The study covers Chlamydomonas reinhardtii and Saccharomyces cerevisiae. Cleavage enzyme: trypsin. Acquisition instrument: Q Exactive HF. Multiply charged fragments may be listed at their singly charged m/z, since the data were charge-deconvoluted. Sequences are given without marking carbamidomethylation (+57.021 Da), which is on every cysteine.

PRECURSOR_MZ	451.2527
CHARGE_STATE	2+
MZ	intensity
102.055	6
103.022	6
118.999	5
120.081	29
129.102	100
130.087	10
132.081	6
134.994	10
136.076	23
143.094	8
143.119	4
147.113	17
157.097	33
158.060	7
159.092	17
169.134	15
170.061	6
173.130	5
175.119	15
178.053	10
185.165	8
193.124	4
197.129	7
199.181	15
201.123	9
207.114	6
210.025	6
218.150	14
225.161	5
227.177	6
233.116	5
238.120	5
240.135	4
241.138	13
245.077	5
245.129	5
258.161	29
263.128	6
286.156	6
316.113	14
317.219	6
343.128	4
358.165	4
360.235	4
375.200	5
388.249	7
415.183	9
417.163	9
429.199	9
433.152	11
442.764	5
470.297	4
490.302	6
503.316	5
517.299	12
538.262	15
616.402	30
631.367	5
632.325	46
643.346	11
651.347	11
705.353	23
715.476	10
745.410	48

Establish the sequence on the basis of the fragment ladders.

In neutral form, the 2+ precursor at m/z 451.2527 has a mass of 900.491 Da.

The y ladder begins at 19.018 (water plus a proton) and is read from the C-terminus:
y1 147.113: +128.095 = K
y2 218.150: +71.037 = A
y3 317.219: +99.069 = V
y5 517.299: +200.080 = a gap (could be A + E, in either order)
y6 632.325: +115.026 = D
y7 745.410: +113.085 = L/I
Subtracting the last y ion from MH+: 156.09 = a gap (could be R, or G + V, in either order)

Partial sequence: <156.09>LD<200.080>VAK. Mass does not tell L from I, so L stands for either.

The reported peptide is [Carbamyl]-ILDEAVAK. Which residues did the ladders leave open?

156.09 = [Carbamyl]-I (calculated 156.090)
200.080 = EA (calculated 200.080)
Whole peptide: calculated 900.492 Da, measured 900.491.

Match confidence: fairly high, 90%
Peak annotations:
imm. E 102.055
a(1) 129.102
y(1)-NH3 130.087
y(1) 147.113
b(1) 157.097
y(2)-NH3 201.123
y(2) 218.150
internal DEA 316.113
y(3) 317.219
internal DEAV 415.183
internal LDEA 429.199
y(5) 517.299
y(6) 632.325
y(7) 745.410